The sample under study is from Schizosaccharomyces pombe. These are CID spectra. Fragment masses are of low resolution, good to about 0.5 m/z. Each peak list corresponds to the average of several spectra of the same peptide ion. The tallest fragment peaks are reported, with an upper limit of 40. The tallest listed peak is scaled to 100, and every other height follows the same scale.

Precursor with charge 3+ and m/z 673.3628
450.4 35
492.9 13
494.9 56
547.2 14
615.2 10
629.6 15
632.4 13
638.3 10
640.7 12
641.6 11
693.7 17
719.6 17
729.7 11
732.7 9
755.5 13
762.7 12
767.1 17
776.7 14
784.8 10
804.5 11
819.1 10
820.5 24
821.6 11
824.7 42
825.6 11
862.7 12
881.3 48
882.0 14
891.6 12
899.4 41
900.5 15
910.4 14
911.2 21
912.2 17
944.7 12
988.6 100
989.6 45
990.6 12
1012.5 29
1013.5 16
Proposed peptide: EQIDM(ox)QRIPAFTAQLIK [0.99]
Modified residues: oxidation on M5
Formula: C89H148N24O27S
Backbone bonds with an ion: 8 of 16
From protein: Putative alpha,alpha-trehalose-phosphate synthase [UDP-forming] 106 kDa subunit (SPAC2E11.16c, O14081)
Location: 656-672
Order not shown by the fragments: E1-Q2, R7-I8, F11-K17
Labelled peaks: {"y9++": 494.9, "b5-H2O": 615.2, "y11++": 629.6, "y12++": 693.7, "y13++": 767.1, "y7": 820.5, "y7 13C": 821.6, "y14++": 824.7, "y15++": 881.3, "y8": 891.6, "b7-H2O": 899.4, "b7-H2O 13C": 900.5, "y9": 988.6, "y9 13C": 989.6}